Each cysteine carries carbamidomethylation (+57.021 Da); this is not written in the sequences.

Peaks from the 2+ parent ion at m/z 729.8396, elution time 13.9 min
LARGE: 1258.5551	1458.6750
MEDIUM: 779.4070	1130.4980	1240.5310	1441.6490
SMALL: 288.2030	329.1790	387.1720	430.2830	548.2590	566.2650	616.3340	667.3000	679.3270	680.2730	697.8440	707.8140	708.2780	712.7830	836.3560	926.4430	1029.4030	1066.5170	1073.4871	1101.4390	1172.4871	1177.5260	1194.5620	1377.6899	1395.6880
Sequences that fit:
1. TVQGM[+15.9949]M[+15.9949]YGEAAIR: 99%
Formula: C60H99N17O21S2 | Theoretical neutral mass: 1457.6643 Da | Error: +0.2 ppm | Order taken from the database: G8-E9, I12-R13
Peak identities:
prec 1458.6750
y(11) 1258.5551
y(10) 1130.4980
y(7) 779.4070
y(11)-H2O 1240.5310
y(11)-CH4SO 1194.5620
y(8) 926.4430
y(6) 616.3340
prec-CH4SO++ 697.8440
y(4) 430.2830
y(9) 1073.4871
b(3) 329.1790
b(6) 680.2730
b(9) 1029.4030
y(2) 288.2030
b(8)-CH4SO 836.3560
y(12)++ 679.3270

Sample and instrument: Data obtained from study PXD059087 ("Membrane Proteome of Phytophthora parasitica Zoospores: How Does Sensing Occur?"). The analysed material came from Phytophthora nicotianae. The study asks which membrane proteins of Phytophthora parasitica zoospores could mediate environmental sensing, and whether they are polarized between flagella and cell body. Flagella and cell bodies were separated by vortexing, enriched for membrane proteins, gel-fractionated into bands and analysed by label-free LC-MS/MS in four biological replicates per fraction. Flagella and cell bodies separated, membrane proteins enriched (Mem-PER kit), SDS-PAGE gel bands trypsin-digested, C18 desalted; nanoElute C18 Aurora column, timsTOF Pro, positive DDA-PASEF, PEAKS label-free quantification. The sample: material: zoospore cell body membrane fraction; time: zoospore stage; medium: V8 liquid medium, then 2% water agar for 7 days, zoospores released in water; extract: membrane-enriched (Mem-PER), SDS-PAGE gel band in-gel tryptic digest. Digestion protease: trypsin. Instrument = timsTOF Pro.